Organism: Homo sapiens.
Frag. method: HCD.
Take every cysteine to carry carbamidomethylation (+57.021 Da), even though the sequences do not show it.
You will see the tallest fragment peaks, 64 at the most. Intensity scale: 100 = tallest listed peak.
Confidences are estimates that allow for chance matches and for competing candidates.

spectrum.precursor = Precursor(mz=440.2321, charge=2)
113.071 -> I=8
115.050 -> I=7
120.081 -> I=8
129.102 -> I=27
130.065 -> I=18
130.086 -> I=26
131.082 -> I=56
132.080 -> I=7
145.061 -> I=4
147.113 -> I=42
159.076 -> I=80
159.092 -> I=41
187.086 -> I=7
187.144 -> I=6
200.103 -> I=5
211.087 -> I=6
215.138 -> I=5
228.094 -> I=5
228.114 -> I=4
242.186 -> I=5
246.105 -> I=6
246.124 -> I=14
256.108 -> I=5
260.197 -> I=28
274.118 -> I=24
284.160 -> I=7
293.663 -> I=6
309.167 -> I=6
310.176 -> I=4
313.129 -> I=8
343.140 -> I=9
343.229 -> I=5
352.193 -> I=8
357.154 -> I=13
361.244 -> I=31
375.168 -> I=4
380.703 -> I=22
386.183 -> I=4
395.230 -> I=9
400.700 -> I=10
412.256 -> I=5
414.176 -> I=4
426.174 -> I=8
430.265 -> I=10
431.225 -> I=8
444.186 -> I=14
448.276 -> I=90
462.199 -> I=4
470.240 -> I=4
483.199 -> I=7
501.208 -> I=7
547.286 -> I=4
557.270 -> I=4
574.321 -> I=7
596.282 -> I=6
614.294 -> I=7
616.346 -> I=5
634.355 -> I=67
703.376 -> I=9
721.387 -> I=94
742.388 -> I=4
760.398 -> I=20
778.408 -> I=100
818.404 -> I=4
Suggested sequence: TGSWSTLK (99%)
Modified residues: none
Calculated monoisotopic mass: 878.4498 Da
Intensity explained: 81%
Backbone bonds with an ion: 7 of 7
Source protein: Complement factor B (CFB, P00751)
Matched peaks: {"147.113": "y1", "260.197": "y2", "361.244": "y3", "448.276": "y4", "634.355": "y5", "721.387": "y6", "778.408": "y7", "159.076": "b2", "246.105": "b3", "129.102": "y1-H2O", "130.086": "y1-NH3", "242.186": "y2-H2O", "430.265": "y4-H2O", "616.346": "y5-H2O", "309.167": "y5-NH3++", "703.376": "y6-H2O", "352.193": "y6-H2O++", "760.398": "y7-H2O", "380.703": "y7-H2O++", "414.176": "b4-H2O", "501.208": "b5-H2O", "131.082": "a2", "431.225": "parent-H2O++", "145.061": "internal GS", "187.144": "internal TL-CO", "215.138": "internal TL", "246.124": "internal SW-CO", "256.108": "internal SW-H2O", "274.118": "internal SW", "357.154": "internal WST-H2O", "375.168": "internal WST", "462.199": "internal SWST", "159.092": "imm(W)"}